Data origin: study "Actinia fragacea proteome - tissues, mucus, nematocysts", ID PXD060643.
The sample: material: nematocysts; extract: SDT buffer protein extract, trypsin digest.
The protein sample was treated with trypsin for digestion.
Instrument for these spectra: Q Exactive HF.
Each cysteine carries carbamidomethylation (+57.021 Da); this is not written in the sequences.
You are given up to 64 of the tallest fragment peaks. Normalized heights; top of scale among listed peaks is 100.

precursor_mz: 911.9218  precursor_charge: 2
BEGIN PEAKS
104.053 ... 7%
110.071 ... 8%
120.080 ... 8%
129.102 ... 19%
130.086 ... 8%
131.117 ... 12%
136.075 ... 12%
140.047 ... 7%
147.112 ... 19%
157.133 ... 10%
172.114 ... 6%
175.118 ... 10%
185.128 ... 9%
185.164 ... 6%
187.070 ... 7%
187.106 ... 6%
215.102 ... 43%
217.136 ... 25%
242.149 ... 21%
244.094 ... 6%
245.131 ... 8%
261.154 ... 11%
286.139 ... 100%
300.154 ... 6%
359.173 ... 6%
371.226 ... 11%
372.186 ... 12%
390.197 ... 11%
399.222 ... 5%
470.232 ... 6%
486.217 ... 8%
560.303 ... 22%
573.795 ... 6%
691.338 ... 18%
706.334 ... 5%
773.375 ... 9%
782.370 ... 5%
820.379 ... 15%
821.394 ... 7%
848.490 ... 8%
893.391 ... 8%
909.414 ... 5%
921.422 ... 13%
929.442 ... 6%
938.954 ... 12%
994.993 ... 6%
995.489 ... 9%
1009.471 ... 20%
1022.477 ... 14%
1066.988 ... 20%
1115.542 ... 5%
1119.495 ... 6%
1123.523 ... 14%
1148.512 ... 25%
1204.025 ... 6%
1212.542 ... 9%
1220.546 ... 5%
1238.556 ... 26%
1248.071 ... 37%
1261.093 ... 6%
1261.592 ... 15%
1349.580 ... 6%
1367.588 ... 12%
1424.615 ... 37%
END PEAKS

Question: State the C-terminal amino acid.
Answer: Lysine, written K.

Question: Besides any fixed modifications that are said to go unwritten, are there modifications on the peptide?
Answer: No.

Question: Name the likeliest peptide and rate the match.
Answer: VDALGEDTTTEMGIENK
How sure: 0.99
Other candidates: none in contention

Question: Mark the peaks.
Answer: 104.053 imm. M; 129.102 y1-H2O; 130.086 y1-NH3; 147.112 y1; 157.133 AL-CO internal; 185.128 AL internal; 187.070 DA internal; 187.106 a2; 215.102 b2; 242.149 ALG internal; 244.094 EN internal; 261.154 y2; 286.139 b3; 300.154 DAL internal; 371.226 a4; 372.186 y3-H2O; 390.197 y3; 399.222 b4; 560.303 y5; 691.338 y6; 820.379 y7; 921.422 y8; 1022.477 y9; 1123.523 y10; 1220.546 y11-H2O; 1238.556 y11; 1349.580 y12-H2O; 1367.588 y12; 1424.615 y13

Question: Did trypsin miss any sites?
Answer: No missed sites.

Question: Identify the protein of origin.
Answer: Nucleolar protein 58 (LOC116295942, A0A6P8HWL4, Actinia tenebrosa), residues 373 to 389.